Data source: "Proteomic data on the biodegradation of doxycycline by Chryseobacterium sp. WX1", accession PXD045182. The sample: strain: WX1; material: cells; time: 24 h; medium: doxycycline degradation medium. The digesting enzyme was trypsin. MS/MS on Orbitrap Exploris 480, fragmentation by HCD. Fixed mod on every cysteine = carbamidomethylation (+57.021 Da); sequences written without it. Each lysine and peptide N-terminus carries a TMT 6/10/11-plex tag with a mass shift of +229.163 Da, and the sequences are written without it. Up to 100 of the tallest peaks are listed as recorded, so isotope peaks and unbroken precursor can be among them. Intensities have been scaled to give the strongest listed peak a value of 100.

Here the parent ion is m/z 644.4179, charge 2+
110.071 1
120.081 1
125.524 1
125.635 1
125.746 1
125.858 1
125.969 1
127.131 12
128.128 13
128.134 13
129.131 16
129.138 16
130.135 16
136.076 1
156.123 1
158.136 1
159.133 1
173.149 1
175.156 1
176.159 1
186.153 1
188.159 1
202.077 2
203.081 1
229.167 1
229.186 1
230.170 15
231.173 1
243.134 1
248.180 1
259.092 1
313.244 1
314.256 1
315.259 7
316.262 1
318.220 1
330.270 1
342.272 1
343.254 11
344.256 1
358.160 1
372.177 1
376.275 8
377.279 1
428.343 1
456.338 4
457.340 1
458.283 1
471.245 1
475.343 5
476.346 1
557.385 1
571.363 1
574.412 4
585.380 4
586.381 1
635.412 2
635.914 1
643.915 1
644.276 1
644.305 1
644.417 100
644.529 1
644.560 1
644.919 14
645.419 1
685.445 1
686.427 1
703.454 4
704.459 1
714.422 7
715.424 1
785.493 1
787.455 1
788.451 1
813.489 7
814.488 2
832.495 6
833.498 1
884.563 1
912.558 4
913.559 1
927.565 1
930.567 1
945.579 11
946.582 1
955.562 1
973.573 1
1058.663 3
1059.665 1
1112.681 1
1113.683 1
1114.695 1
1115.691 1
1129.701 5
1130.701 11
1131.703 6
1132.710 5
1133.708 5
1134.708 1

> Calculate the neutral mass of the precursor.
(m/z − 1.00728) × 2 = 1286.821 Da.

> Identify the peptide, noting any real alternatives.
IIEEVVK
Conf.: 99%

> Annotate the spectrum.
127.131 reporter, 128.128 reporter, 128.134 reporter, 129.131 reporter, 129.138 reporter, 130.135 reporter, 230.170 intact tag, 231.173 intact tag M+1, 243.134 internal IE, 259.092 internal EE, 315.259 a1, 316.262 a1 M+1, 343.254 b1, 344.256 b1 M+1, 358.160 internal EEV, 372.177 internal IEE, 376.275 y1, 377.279 y1 M+1, 428.343 a2, 456.338 b2, 457.340 b2 M+1, 471.245 internal IEEV, 475.343 y2, 476.346 y2 M+1, 557.385 a3, 574.412 y3, 585.380 b3, 586.381 b3 M+1, 635.412 prec-H2O^2, 635.914 prec-H2O^2 M+1, 644.417 prec^2, 644.919 prec^2 M+1, 645.419 prec^2 M+2, 685.445 y4-H2O, 686.427 y4-NH3, 703.454 y4, 704.459 y4 M+1, 714.422 b4, 715.424 b4 M+1, 785.493 a5, 813.489 b5, 814.488 b5 M+1, 832.495 y5, 833.498 y5 M+1, 884.563 a6, 912.558 b6, 913.559 b6 M+1, 927.565 y6-H2O, 945.579 y6, 946.582 y6 M+1

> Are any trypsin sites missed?
Count: 0.

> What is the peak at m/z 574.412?
Peak m/z 574.412 -> y3: the last 3 residues (VVK), charge 1+.

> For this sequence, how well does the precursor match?
Theory gives m/z 644.4180; the error is then -0.2 ppm.

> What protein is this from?
Uncharacterized protein (EG352_15865, A0AAD0YXI4, Chryseobacterium indologenes), residues 162 to 168 (not unique: other genes encoding it, 5).